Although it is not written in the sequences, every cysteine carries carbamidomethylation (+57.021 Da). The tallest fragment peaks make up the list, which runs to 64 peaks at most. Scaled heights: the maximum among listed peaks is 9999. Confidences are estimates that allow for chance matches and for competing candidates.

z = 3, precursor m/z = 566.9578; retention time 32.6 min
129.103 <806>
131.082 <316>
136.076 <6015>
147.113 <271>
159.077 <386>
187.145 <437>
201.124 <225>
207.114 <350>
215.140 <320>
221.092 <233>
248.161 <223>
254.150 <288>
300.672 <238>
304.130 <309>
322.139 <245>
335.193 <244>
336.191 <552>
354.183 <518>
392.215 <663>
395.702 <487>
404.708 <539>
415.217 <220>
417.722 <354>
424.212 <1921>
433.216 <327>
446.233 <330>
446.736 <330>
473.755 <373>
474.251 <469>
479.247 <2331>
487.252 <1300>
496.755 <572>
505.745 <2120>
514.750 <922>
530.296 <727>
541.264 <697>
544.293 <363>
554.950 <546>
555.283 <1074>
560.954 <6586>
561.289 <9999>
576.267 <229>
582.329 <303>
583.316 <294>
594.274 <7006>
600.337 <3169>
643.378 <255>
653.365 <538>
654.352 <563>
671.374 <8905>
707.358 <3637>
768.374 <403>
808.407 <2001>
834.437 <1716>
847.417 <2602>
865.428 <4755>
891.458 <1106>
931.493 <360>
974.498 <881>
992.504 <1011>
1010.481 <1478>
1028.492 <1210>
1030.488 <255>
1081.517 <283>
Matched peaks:
mz,ion
147.113,y1 +K
248.161,y2 +T
335.193,y3 +S
392.215,y4 +G
479.247,y5 +S
594.274,y6 +D
707.358,y7 +L
354.183,y7++
808.407,y8 +T
404.708,y8++
865.428,y9 +G
433.216,y9++
1028.492,y10 +Y
514.750,y10++
487.252,b4
600.337,b5 +I
300.672,b5++
671.374,b6 +A
336.191,b6++
834.437,b7 +Y
417.722,b7++
891.458,b8 +G
446.233,b8++
992.504,b9 +T
496.755,b9++
129.103,y1-H2O
576.267,y6-H2O
395.702,y8-H2O++
847.417,y9-H2O
424.212,y9-H2O++
1010.481,y10-H2O
505.745,y10-H2O++
1081.517,y11-H2O
541.264,y11-H2O++
582.329,b5-H2O
653.365,b6-H2O
654.352,b6-NH3
974.498,b9-H2O
544.293,b10-H2O++
768.374,b15-NH3++
643.378,a6
560.954,precursor-H2O+++
131.082,int GT-CO
159.077,int GT
187.145,int TL-CO
215.140,int TL
221.092,int YG
304.130,int YGT-H2O
322.139,int YGT
415.217,int TEIA
136.076,Y immonium
446.736,b8++ M+1
561.289,precursor-H2O+++ M+1
Candidate: KQTEIAYGTLDSGSTK
Match confidence: confident
Competing matches: -
Mods: none
Chemical formula: C72H119N19O28
Mass error: +2.6 ppm
Share of listed intensity explained: 94%

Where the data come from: Sample: Homo sapiens. Fragmented by HCD.